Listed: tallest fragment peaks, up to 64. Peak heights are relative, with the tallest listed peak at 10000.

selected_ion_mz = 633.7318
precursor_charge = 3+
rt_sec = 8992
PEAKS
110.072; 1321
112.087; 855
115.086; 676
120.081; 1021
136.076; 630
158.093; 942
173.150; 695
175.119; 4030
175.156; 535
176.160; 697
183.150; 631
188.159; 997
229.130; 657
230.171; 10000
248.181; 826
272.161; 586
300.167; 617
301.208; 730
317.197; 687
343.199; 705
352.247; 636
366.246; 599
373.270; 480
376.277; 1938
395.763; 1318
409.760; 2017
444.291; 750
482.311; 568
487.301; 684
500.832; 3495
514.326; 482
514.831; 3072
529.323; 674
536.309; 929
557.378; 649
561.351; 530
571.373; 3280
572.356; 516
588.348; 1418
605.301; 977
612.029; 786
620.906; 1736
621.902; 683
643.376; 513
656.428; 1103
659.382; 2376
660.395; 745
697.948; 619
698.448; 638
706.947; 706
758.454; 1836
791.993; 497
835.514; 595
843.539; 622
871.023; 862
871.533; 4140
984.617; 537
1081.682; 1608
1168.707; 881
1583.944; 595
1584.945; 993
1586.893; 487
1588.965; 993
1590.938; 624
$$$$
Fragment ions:
  175.119 y1 +R
  487.301 y5
  588.348 y6 +T
  659.382 y7 +A
  758.454 y8 +V
  871.533 y9 +L
  984.617 y10 +I
  1081.682 y11 +P
  1168.707 y12 +S
  317.197 b1 +[TMT6plex]-S
  366.246 b3^2 +GK[TMT6plex]
  409.760 b4^2 +S
  514.831 b6^2 +PI
  571.373 b7^2 +L
  620.906 b8^2 +V
  656.428 b9^2 +A
  706.947 b10^2 +T
  791.993 b12^2 +AV
  158.093 y1-NH3
  229.130 y2-NH3
  300.167 y3-NH3
  697.948 b10-H2O^2
  698.448 b10-NH3^2
  272.161 int(VAT)
  343.199 int(VATA)
  112.087 Imm-R-NH3
  230.171 cleaved tag
Match: [TMT6plex]-SGK[TMT6plex]SPILVATAVAAR, 99%
Modifications: a TMT 6/10/11-plex tag on the N-terminus and a TMT 6/10/11-plex tag on K3
Formula: C79[13C]8H153N21[15N]2O23
Matched intensity: 60%
Bond coverage: 11 of 14
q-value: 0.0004
Measured neutral mass: 1898.174 Da
Order not shown by the fragments: G2-K3, A11-V12

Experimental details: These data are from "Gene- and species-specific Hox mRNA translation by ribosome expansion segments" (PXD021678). Sample organism: Mus musculus. The study asks how a stem-loop in the 5' UTR of mouse Hoxa9 mRNA recruits ribosomes through rRNA expansion segment ES9S. RNA-protein complexes were pulled down with 4xS1m-aptamer fusion RNAs (Hoxa9 elements P3 and P4 in C3H/10T1/2 cell lysate; Hoxa9 IRES180 and an unrelated viral IRES in E11.5 embryo lysate) against an aptamer-only control, and quantified by TMT 6plex. Experimental condition: strain: C3H/10T1/2; material: cell lysate; extract: 4xS1m aptamer RNA pulldown, RNase A eluate. Cleavage enzyme: trypsin. Data were collected with HCD fragmentation on LTQ Orbitrap Elite.